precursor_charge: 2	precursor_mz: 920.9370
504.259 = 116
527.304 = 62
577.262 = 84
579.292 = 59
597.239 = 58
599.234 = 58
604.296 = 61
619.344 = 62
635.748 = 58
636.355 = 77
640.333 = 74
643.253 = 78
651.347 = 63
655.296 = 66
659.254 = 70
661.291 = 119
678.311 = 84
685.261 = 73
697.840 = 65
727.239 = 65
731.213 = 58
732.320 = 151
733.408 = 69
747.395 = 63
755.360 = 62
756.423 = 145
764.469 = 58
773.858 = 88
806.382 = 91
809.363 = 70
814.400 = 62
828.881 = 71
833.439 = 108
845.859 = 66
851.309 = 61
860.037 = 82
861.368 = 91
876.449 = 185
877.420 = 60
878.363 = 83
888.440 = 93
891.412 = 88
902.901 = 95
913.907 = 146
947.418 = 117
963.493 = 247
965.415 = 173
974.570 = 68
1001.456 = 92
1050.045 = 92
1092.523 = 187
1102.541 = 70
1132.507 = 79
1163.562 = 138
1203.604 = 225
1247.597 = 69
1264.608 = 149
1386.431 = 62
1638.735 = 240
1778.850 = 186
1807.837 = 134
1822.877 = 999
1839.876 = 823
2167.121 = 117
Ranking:
1. ALYDNTAESPQELSFR | high, 90%
Molecular formula: C80H121N21O29 | Calculated mass: 1839.8639 Da | Organism: Homo sapiens | Residues whose order the peaks leave open: A1-L2, Y3-N5, P10-Q11, E12-R16
Identified fragments:
- 963.493: y8
- 1638.735: y14-H2O
- 1092.523: y9
- 876.449: y7
- 965.415: b9
- 732.320: b7-NH3
- 1264.608: y11
- 1163.562: y10
- 661.291: b6-NH3
- 947.418: b9-H2O
- 861.368: b8-NH3
- 678.311: b6
- 577.262: b5
- 828.881: y14^2
- 1247.597: y11-NH3
- 651.347: y5

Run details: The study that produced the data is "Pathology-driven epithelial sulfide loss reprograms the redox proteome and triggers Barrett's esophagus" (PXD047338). Sample origin: Homo sapiens. Recorded for this sample: material: esophageal biopsy. The enzyme used for digestion was trypsin. Instrument = timsTOF Pro 2.